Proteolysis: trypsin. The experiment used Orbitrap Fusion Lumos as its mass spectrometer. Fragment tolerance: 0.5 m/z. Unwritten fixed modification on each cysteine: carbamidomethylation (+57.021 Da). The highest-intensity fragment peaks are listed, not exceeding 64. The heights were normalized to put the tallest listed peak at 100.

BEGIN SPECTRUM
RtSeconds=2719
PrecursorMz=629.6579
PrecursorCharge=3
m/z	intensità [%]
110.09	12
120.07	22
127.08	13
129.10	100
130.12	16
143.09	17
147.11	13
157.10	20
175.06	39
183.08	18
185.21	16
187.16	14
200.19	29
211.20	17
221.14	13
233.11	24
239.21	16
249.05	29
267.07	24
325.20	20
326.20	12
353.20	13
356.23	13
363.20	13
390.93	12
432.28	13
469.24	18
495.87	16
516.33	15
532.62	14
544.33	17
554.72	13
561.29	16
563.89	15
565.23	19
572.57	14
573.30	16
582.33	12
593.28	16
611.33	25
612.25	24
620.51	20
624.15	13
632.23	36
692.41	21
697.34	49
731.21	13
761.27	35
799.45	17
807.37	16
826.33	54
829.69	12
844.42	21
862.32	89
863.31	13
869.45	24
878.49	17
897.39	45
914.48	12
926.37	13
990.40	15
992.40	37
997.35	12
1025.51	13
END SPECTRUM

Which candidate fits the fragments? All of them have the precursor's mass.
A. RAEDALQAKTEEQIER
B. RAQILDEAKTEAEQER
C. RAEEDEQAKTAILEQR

Answer: B

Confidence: 99%
Peak identities: 129.10: a1, 175.06: y1, 356.23: b3, 469.24: b4, 495.87: y8(2+), 554.72: b10-H2O(2+), 561.29: y4, 563.89: b10(2+), 582.33: b5, 632.23: y5, 697.34: b6, 761.27: y6, 826.33: b7, 862.32: y7, 863.31: y7+i, 897.39: b8, 990.40: y8, 1025.51: b9